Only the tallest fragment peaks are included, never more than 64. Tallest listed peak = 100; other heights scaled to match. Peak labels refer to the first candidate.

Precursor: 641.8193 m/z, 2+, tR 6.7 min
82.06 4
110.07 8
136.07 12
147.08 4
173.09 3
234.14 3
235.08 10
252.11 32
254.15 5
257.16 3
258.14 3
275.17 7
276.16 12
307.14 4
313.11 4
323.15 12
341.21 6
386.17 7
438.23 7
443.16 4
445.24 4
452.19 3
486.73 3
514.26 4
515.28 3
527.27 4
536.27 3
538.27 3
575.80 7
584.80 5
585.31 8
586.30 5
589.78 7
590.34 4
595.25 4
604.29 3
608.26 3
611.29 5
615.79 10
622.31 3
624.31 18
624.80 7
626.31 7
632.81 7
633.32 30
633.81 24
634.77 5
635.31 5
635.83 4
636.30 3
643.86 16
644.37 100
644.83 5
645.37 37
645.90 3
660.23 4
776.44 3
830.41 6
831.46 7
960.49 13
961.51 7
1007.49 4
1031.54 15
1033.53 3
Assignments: 252.11 b2; 1031.54 y10; 276.16 y2; 323.15 b3; 235.08 b2-NH3; 110.07 immonium H; 831.46 y8; 584.80 y11 2+; 1007.49 b10; 604.29 b6-H2O; 258.14 y2-H2O; 452.19 b4
Best hit: NHAEGIVNATEK (0.90)
Chemical formula: C53H87N17O20 | Precursor error: -5.7 ppm | Intensity explained: 20% | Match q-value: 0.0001 | Source protein: Chaperone protein DnaK (dnaK, G4T2C5) | Position in protein: 537-548 | Protein's organism: Methylotuvimicrobium alcaliphilum | Precursor neutral mass: 1281.624 Da | Order taken from the database: G5-T10, E11-K12

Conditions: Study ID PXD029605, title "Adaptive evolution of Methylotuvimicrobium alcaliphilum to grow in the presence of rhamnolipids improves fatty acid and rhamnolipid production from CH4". Biological source: Methylotuvimicrobium alcaliphilum 20Z. Experimental condition: material: cells; medium: Pi medium with methane. Protein digestion was performed with trypsin. Data acquired on 6550 iFunnel Q-TOF LC/MS.